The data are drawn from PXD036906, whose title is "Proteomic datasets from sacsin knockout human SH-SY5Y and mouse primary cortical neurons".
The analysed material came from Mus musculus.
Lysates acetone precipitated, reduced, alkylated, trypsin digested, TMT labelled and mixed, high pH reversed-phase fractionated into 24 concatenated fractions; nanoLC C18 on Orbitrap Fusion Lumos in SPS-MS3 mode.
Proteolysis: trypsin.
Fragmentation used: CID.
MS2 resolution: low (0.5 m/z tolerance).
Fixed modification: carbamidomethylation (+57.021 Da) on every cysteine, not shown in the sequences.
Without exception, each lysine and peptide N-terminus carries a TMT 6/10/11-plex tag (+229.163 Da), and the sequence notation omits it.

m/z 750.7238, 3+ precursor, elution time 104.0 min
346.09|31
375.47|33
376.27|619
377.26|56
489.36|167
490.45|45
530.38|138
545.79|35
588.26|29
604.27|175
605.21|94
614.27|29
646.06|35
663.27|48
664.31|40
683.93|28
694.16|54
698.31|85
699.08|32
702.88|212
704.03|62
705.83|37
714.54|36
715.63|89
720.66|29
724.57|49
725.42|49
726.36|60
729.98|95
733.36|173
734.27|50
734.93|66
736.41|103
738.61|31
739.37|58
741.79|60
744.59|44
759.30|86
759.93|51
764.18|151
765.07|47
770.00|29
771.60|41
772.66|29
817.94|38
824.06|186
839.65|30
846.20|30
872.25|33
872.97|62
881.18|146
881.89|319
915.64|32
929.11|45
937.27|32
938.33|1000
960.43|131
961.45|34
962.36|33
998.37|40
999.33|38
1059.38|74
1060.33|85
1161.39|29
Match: CGSETPVVTDELEDLK [0.99]
Mods: only the fixed ones
Explained intensity: 63%
From protein: Protein MON2 homolog (Mon2, Q80TL7)
Position in protein: 1221-1236
Neutral mass: 2249.150 Da
Residues whose order the peaks leave open: C1-E4, P6-V7, T9-E11
Peak assignments:
* 376.27 = y1
* 377.26 = y1 iso1
* 489.36 = y2
* 490.45 = y2 iso1
* 530.38 = b8++
* 604.27 = y3
* 663.27 = b4
* 702.88 = b11++
* 733.36 = y4
* 734.27 = y4 iso1
* 759.30 = b12++
* 764.18 = b5
* 765.07 = b5 iso1
* 824.06 = b13++
* 881.89 = b14++
* 938.33 = b15++
* 960.43 = b7
* 961.45 = b7 iso1
* 1059.38 = b8